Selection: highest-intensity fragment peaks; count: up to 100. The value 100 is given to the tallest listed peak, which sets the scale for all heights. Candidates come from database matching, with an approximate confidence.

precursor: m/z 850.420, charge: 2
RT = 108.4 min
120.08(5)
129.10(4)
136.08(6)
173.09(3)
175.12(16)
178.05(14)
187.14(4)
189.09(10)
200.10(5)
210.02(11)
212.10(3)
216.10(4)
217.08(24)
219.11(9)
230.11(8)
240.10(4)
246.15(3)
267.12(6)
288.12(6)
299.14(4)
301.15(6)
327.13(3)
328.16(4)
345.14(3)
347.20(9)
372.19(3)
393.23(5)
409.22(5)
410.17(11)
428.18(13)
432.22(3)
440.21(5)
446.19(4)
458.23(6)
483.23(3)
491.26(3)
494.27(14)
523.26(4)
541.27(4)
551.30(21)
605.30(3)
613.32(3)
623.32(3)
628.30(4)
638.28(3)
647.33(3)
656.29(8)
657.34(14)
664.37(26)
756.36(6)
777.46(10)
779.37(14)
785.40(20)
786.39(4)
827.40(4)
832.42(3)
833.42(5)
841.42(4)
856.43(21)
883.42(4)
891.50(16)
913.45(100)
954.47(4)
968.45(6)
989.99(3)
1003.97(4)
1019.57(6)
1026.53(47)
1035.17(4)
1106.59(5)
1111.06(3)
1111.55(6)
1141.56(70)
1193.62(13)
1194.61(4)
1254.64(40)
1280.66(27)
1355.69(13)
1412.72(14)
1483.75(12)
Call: SEAGTLDLGAQYFTAR
Assignment confidence: firm
Elemental formula: C74H114N20O26
Matched intensity: 59%
Bond coverage: 14 of 15
Source protein: Renalase (PA4657, Q9HVD5)
Species: Pseudomonas aeruginosa
Order not fixed by the main ion series: S1-E2
Labelled peaks: {"y1": 175.12, "y2": 246.15, "y3": 347.20, "y4": 494.27, "y5": 657.34, "y6": 785.40, "y7": 856.43, "y8": 913.45, "y9": 1026.53, "y10": 1141.56, "y11": 1254.64, "y12": 1355.69, "y13": 1412.72, "y14": 1483.75, "b2": 217.08, "b3": 288.12, "b4": 345.14, "b5": 446.19, "b4-H2O": 327.13, "b5-H2O": 428.18, "b6-H2O": 541.27, "b7-H2O": 656.29, "a2": 189.09, "prec-H2O 2+": 841.42, "int(AQ)": 200.10, "int(AGT-H2O)": 212.10, "int(AGT)": 230.11, "imm F": 120.08, "imm Y": 136.08}
Probably co-isolated: TAQAQQQANSQISSSQNLISAAFR (3+), giving b2 173.09, b3 301.15, b4 372.19, y3 393.23, b6 628.30, y6 664.37, b7 756.36, y7 777.46, b8 827.40, y8 891.50, y9 1019.57, y10 1106.59, y11 1193.62, y12 1280.66

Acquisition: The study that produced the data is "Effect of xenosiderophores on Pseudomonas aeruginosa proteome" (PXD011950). Origin (species): Pseudomonas aeruginosa PAO1. The protease here was trypsin. Acquired on Q Exactive.